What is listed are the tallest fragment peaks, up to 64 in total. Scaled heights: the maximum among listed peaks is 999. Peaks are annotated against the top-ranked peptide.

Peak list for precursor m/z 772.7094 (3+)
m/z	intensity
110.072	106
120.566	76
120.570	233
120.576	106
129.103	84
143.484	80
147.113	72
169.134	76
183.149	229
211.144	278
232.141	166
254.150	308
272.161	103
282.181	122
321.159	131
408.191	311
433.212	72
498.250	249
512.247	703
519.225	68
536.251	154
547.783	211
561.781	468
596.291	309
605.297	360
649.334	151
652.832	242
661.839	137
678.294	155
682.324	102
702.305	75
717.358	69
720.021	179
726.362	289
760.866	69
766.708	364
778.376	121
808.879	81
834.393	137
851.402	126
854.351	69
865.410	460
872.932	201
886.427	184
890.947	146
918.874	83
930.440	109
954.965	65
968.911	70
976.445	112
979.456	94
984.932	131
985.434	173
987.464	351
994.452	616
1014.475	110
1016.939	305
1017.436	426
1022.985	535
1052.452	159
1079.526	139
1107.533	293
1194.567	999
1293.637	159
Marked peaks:
imm. H 110.072
y1-H2O 129.103
y1 147.113
b3-H2O 254.150
b3 272.161
y2 321.159
y3 408.191
y7++ 433.212
b10++ 512.247
y4-NH3 519.225
y4 536.251
b11++ 561.781
b12-H2O++ 596.291
b12++ 605.297
y5 649.334
b13-H2O++ 652.832
b13++ 661.839
y18+++ 682.324
b14-H2O++ 717.358
y19+++ 720.021
b14++ 726.362
b15-H2O++ 760.866
parent-H2O+++ 766.708
y6 778.376
y14++ 808.879
b16++ 834.393
y7 865.410
y15++ 872.932
b9 886.427
b17++ 890.947
y16++ 930.440
b18++ 954.965
y8-H2O 976.445
y17++ 987.464
y8 994.452
y18-NH3++ 1014.475
y18++ 1022.985
y19++ 1079.526
y9 1107.533
y10 1194.567
y11 1293.637
Candidate peptides:
1. GTIANDKGEHVSIESEIQSC[Propionamide]K [90%]
Molecular formula: C95H158N28O37S
Theoretical neutral mass: 2315.1063 Da
Error: +0.0 ppm
Share of listed intensity explained: 72%
Protein match: Mitotic chromosome and X-chromosome-associated protein mix-1 (mix-1, Q09591)
Location: 385-405
Stretches of unproven order: G1-T2, G8-E9

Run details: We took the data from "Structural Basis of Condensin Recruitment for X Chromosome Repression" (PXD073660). Sample source (organism): Caenorhabditis elegans. The sample: treatment: BS3 cross-linking; dose: 0.5 mM BS3; extract: in-gel trypsin digest of cross-linked bands. The peptides come from proteins digested with trypsin. Instrument of acquisition: Orbitrap Ascend.